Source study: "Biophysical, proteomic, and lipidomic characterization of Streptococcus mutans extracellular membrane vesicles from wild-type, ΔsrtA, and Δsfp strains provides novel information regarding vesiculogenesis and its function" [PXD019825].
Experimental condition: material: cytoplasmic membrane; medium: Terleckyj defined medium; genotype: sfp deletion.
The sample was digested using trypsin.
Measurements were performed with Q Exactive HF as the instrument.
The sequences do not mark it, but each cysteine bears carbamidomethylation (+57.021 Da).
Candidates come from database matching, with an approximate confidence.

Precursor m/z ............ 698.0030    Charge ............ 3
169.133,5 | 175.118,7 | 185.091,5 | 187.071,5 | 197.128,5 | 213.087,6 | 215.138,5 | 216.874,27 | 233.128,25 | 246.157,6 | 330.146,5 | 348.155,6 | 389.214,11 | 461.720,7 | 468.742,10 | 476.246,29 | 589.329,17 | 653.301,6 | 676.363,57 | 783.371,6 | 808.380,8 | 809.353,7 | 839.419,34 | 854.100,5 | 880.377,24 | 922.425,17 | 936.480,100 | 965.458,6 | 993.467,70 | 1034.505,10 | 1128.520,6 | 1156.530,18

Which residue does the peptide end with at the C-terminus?
Lysine, K.

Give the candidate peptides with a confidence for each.
LGLEEHENAYPYSLSGGQK - 99%

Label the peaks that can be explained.
int PYS-H2O 330.146, int PYS 348.155, y4 389.214, b8^2 461.720, y9^2 468.742, y5 476.246, y6 589.329, y7 676.363, b7 808.380, y8 839.419, b8 922.425, y9 936.480, b9 993.467, b10 1156.530

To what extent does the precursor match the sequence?
Calculation gives m/z 698.0042, hence an error of -1.8 ppm.

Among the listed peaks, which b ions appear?
b7, b8, b9 and b10.

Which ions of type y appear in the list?
y4, y5, y6, y7, y8 and y9.

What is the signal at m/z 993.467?
Ion: b9. m/z: 993.467. Corresponds to the first 9 residues (LGLEEHENA), charge 1+.